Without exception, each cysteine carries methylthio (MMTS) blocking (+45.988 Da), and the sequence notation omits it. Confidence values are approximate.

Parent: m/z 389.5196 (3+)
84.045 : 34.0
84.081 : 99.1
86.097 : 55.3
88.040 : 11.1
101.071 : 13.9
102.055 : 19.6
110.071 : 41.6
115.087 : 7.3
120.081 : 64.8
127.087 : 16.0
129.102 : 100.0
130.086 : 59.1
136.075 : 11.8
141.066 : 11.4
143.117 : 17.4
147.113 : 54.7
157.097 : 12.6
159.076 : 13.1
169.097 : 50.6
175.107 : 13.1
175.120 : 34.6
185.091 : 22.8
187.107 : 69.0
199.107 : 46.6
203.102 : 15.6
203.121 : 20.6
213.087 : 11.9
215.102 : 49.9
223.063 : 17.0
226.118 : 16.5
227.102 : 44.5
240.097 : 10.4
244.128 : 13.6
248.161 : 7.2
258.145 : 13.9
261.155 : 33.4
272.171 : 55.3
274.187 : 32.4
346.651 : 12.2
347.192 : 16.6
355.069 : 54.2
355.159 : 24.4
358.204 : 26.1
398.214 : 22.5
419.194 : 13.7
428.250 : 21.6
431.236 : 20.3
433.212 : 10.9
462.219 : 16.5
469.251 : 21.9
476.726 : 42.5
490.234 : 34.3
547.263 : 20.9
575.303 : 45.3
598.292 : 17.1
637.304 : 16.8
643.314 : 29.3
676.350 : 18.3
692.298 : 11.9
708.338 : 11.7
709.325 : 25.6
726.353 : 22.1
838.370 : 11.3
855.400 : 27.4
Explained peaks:
mz,ion
147.113,y1+ +K
261.155,y2+ +N
398.214,y3+ +H
469.251,y4+ +A
598.292,y5+ +E
726.353,y6+ +Q
855.400,y7+ +E
476.726,y8++ +P
215.102,b2+ +VD
129.102,y1-H2O+
130.086,y1-NH3+
244.128,y2-NH3+
708.338,y6-H2O+
709.325,y6-NH3+
838.370,y7-NH3+
419.194,y7-H2O++
187.107,a2+
355.159,int(PEQ)
692.298,int(PEQEAH)
84.045,imm(E-H2O)
84.081,imm(K-NH3)
88.040,imm(D)
101.071,imm(Q)
102.055,imm(E)
110.071,imm(H)
Top hit: VDPEQEAHNK (almost certain)
Molecular formula: C48H75N15O19 | Theoretical neutral mass: 1165.5364 Da | Intensity explained: 47% | Backbone bonds with an ion: 8 of 9 | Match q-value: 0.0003 | From protein: 26S proteasome subunit RPT4 (RPT4, P53549) | Organism: Saccharomyces cerevisiae | Residues whose order the peaks leave open: V1-D2

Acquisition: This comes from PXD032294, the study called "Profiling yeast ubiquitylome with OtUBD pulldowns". The sample under study is from Saccharomyces cerevisiae. Recorded for this sample: material: whole cell lysate, affinity pulldown eluate; medium: YPD; time: mid-exponential phase. Digest: trypsin. Tandem mass spectra were obtained on Q Exactive.